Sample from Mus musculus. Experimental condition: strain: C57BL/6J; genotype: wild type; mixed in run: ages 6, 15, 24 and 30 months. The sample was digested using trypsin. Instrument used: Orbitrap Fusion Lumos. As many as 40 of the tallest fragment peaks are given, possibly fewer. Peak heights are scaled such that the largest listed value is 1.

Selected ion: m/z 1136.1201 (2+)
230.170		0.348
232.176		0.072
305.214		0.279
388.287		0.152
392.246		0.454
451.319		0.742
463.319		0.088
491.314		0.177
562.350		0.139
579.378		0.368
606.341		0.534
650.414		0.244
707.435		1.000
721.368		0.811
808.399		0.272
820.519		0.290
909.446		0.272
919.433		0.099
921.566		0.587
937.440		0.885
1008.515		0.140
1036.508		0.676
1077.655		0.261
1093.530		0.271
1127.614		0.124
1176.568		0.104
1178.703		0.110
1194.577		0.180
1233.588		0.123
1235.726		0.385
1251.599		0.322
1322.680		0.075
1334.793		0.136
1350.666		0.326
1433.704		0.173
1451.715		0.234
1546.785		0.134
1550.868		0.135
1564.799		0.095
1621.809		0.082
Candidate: [TMTpro]-SVDDSEVGTGVTIGAQK[TMTpro]
Certainty: secure, 99%
Molecular formula: C84[13C]14H165N21[15N]4O35; Error: +0.2 ppm; Intensity explained: 95%; Bond coverage: 16 of 16; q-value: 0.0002; Source protein: Titin (Ttn, A2ASS6); Location: 3784-3800; Protein's organism: Mus musculus; Order not shown by the fragments: none
Labelled peaks: intact tag at 305.214 | b1 at 392.246 | y1 at 451.319 | a2 at 463.319 | b2 at 491.314 | y2-NH3 at 562.350 | y2 at 579.378 | b3 at 606.341 | y3 at 650.414 | y4 at 707.435 | b4 at 721.368 | b5 at 808.399 | y5 at 820.519 | a6 at 909.446 | b6-H2O at 919.433 | y6 at 921.566 | b6 at 937.440 | a7 at 1008.515 | b7 at 1036.508 | y8 at 1077.655 | b8 at 1093.530 | precursor-NH3(2+) at 1127.614 | b9-H2O at 1176.568 | y9 at 1178.703 | b9 at 1194.577 | b10-H2O at 1233.588 | y10 at 1235.726 | b10 at 1251.599 | a11 at 1322.680 | y11 at 1334.793 | b11 at 1350.666 | b12-H2O at 1433.704 | b12 at 1451.715 | b13-H2O at 1546.785 | y13 at 1550.868 | b13 at 1564.799 | b14 at 1621.809